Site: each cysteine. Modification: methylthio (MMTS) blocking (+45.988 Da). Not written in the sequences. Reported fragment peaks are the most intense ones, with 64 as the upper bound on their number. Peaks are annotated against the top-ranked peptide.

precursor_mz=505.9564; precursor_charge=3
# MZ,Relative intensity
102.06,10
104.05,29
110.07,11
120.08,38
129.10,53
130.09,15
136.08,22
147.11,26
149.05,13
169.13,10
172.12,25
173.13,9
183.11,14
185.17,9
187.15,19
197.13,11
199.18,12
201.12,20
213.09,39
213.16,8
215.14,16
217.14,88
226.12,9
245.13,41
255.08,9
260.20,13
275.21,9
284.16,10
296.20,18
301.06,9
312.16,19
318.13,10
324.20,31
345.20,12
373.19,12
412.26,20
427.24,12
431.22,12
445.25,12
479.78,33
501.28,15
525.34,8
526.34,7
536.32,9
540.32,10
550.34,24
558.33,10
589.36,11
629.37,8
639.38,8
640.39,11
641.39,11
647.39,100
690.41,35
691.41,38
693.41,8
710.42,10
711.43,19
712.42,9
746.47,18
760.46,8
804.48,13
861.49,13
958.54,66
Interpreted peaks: 104.05 imm(M), 120.08 imm(F), 129.10 y1-H2O+, 130.09 y1-NH3+, 147.11 y1+, 169.13 VP-CO internal, 173.13 VT-CO internal, 183.11 VT-H2O internal, 185.17 LV-CO internal, 187.15 TL-CO internal, 197.13 VP internal, 201.12 VT internal, 213.09 PD internal, 213.16 LV internal, 215.14 TL internal, 217.14 a2+, 226.12 PGA internal, 245.13 b2+, 275.21 y2+, 312.16 PDV internal, 324.20 y6++, 373.19 PGAF internal, 427.24 b4-H2O+, 445.25 b4+, 479.78 y9++, 501.28 PGAFK internal, 536.32 y10++, 540.32 b5-H2O+, 550.34 y5+, 558.33 b5+, 647.39 y6+, 746.47 y7+, 861.49 y8+, 958.54 y9+
Peptide call: MLVTLPDVPGAFKK (confident)
Chemical formula: C71H118N16O18S
Calculated mass: 1514.8531 Da
Bond coverage: 9 of 13
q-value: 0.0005
Organism: Saccharomyces cerevisiae
Termini: one end was not made by the enzyme
Order not fixed by the main ion series: M1-L2, V3-T4, G10-F12

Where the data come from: Source species: Saccharomyces cerevisiae. Sample conditions: material: mitochondria; method: Orbitrap Exploris 480, DDA positive mode. Protease for the digest: trypsin.